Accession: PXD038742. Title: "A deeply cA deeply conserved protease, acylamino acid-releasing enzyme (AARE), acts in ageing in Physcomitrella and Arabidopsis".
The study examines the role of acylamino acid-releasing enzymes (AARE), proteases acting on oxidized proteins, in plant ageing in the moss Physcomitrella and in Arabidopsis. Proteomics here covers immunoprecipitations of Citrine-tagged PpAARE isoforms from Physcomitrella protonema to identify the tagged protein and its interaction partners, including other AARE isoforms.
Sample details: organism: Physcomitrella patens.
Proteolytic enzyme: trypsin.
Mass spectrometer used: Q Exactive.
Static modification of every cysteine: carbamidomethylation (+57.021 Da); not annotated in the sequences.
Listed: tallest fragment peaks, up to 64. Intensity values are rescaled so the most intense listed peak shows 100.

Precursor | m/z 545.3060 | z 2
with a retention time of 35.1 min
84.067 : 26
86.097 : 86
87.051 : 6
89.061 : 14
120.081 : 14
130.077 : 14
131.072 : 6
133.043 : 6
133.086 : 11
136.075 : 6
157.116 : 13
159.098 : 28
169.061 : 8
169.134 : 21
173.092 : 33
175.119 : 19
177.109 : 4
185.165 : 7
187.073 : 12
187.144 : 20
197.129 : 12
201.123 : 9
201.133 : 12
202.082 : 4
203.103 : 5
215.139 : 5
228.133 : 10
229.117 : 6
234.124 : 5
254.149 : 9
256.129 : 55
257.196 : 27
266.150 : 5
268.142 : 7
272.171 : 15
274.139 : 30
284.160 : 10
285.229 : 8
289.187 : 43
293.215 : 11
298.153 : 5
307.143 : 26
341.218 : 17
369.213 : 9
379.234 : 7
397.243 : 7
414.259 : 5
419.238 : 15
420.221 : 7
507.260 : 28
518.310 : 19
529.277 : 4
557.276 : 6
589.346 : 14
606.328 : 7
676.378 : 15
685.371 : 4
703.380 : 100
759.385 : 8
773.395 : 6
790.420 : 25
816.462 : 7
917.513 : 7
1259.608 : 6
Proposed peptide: TATIPVSLCK
Confidence: 90%
Chemical formula: C47H84N12O15S
Error: +6.8 ppm
Bond coverage: 6 of 9
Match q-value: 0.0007
Peak annotations:
84.067 : 26 unassigned
86.097 : 86 imm. L/I
87.051 : 6 unassigned
89.061 : 14 unassigned
120.081 : 14 unassigned
130.077 : 14 unassigned
131.072 : 6 unassigned
133.043 : 6 imm. C(cam)
133.086 : 11 unassigned
136.075 : 6 unassigned
157.116 : 13 unassigned
159.098 : 28 unassigned
169.061 : 8 unassigned
169.134 : 21 internal PV-CO
173.092 : 33 b2
175.119 : 19 unassigned
177.109 : 4 unassigned
185.165 : 7 unassigned
187.073 : 12 unassigned
187.144 : 20 internal TI-CO
197.129 : 12 internal PV
201.123 : 9 internal SL
201.133 : 12 unassigned
202.082 : 4 unassigned
203.103 : 5 unassigned
215.139 : 5 internal TI
228.133 : 10 unassigned
229.117 : 6 unassigned
234.124 : 5 unassigned
254.149 : 9 unassigned
256.129 : 55 b3-H2O
257.196 : 27 unassigned
266.150 : 5 internal PVS-H2O
268.142 : 7 unassigned
272.171 : 15 unassigned
274.139 : 30 b3
284.160 : 10 internal PVS
285.229 : 8 unassigned
289.187 : 43 unassigned
293.215 : 11 unassigned
298.153 : 5 unassigned
307.143 : 26 y2
341.218 : 17 unassigned
369.213 : 9 b4-H2O
379.234 : 7 unassigned
397.243 : 7 internal IPVS
414.259 : 5 unassigned
419.238 : 15 unassigned
420.221 : 7 unassigned
507.260 : 28 y4
518.310 : 19 unassigned
529.277 : 4 unassigned
557.276 : 6 internal PVSLC
589.346 : 14 unassigned
606.328 : 7 y5
676.378 : 15 unassigned
685.371 : 4 y6-H2O
703.380 : 100 y6
759.385 : 8 unassigned
773.395 : 6 unassigned
790.420 : 25 unassigned
816.462 : 7 y7
917.513 : 7 y8
1259.608 : 6 unassigned